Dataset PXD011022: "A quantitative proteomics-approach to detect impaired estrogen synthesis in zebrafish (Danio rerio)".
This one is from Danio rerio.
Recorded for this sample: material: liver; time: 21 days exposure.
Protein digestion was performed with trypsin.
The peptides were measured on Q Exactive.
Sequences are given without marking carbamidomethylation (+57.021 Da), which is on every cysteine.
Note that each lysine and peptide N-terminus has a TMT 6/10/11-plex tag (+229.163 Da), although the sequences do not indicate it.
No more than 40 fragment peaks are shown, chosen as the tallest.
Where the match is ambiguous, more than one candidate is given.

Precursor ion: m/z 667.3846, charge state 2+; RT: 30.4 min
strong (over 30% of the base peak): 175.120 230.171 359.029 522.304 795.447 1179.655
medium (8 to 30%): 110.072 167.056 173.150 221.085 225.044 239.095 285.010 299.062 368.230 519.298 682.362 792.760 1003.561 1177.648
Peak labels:
175.120  y1
230.171  intact tag
368.230  y3-NH3
519.298  b3
522.304  y5-NH3
682.362  b4
795.447  b5
1003.561  y9
Candidate peptides:
1. TSTYLPGPIR (confident, 99%)
Backbone bonds with an ion: 5 of 9
Protein's organism: Danio rerio
Order not fixed by the main ion series: S2-T3, P6-I9